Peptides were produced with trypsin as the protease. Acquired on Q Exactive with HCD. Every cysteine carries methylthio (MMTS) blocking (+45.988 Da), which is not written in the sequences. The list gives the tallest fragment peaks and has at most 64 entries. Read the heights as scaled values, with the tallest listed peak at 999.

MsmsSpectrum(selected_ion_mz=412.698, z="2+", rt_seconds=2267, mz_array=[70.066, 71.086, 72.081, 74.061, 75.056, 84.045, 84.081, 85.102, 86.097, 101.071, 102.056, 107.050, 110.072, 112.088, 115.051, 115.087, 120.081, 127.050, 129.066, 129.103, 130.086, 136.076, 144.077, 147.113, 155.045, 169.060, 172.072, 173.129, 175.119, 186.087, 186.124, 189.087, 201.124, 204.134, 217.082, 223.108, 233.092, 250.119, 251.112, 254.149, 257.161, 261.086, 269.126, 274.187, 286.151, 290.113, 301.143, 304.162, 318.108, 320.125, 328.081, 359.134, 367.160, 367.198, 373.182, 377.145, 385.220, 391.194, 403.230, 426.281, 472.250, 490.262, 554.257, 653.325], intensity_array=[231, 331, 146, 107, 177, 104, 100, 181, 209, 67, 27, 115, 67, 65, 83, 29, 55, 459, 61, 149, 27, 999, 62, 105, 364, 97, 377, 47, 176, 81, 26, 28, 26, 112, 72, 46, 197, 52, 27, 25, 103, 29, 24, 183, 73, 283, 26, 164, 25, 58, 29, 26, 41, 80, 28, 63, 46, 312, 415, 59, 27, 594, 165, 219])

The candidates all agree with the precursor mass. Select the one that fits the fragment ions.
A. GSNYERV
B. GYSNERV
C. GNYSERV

C

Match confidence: fairly confident, 95%
Fragment matches: imm. V (72.081), imm. E-H2O (84.045), imm. E (102.056), imm. R-NH3 (112.088), imm. Y (136.076), a2 (144.077), b2-NH3 (155.045), b2 (172.072), internal SE-CO (189.087), internal SE (217.082), y2-NH3 (257.161), y2 (274.187), internal ER (286.151), b3-NH3 (318.108), internal SER (373.182), y3-H2O (385.220), y3 (403.230), y4-H2O (472.250), y4 (490.262), y5 (653.325)